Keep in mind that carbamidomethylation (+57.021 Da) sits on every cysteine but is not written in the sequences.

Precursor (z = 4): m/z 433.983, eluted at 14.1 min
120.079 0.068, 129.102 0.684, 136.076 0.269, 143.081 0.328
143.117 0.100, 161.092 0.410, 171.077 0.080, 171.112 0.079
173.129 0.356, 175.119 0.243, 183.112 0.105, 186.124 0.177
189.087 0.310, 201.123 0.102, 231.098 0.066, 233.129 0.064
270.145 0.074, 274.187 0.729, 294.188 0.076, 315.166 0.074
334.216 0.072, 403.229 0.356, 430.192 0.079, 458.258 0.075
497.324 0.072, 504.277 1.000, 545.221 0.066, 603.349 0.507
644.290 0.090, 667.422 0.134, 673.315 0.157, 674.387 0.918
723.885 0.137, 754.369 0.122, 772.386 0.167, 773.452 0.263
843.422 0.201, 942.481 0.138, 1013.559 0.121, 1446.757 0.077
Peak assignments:
internal-VA-CO 143.12
a2 161.09
b2-H2O 171.08
internal-VA 171.11
internal-TV-CO 173.13
y1 175.12
internal-TV-H2O 183.11
internal-GK 186.12
b2 189.09
internal-TV 201.12
internal-TE 231.10
b3-H2O 270.15
y2 274.19
internal-GKE 315.17
y3 403.23
internal-GKED 430.19
y4 504.28
y5 603.35
y6 674.39
y7 773.45
Candidates:
- STVGKEDDKVAVTEVR (near certain)
Matched intensity: 66%
Taxon: Sordaria macrospora
Neutral mass: 1731.903 Da

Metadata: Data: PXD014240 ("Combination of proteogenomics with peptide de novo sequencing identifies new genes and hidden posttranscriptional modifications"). Organism(s): Sordaria macrospora. The protease used was trypsin.